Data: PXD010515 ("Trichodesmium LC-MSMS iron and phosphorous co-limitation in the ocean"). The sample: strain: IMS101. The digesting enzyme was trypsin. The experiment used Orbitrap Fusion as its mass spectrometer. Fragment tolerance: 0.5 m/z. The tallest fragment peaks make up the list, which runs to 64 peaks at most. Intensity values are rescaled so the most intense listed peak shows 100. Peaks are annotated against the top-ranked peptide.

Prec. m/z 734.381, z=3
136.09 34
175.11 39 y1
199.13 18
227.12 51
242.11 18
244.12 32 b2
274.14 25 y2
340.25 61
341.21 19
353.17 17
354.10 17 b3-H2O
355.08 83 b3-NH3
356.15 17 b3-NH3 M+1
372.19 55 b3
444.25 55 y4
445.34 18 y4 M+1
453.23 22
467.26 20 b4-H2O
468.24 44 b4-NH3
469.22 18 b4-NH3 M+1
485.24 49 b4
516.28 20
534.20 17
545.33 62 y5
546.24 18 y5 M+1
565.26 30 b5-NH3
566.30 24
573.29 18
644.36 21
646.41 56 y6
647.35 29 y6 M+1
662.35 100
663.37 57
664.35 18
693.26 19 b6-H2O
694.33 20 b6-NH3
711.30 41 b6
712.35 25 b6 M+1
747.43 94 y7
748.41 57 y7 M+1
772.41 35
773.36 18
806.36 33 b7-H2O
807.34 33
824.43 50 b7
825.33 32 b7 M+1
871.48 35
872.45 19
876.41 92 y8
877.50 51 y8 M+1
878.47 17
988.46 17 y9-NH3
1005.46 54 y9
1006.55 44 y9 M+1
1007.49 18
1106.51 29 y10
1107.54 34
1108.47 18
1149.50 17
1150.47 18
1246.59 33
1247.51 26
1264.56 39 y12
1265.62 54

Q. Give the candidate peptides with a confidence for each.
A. QDQLPELIGTTEETTTGIVR - very high, 99%

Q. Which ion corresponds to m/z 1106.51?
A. The identity of the m/z 1106.51 peak is y10: the last 10 residues (TEETTTGIVR), charge 1+.

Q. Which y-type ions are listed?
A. y1, y2, y4, y5, y6, y7, y8, y9, y10 and y12.

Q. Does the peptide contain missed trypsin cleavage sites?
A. Zero.

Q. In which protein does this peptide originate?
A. Adenosylhomocysteinase (ahcY, Q111K6), residues 145 to 164.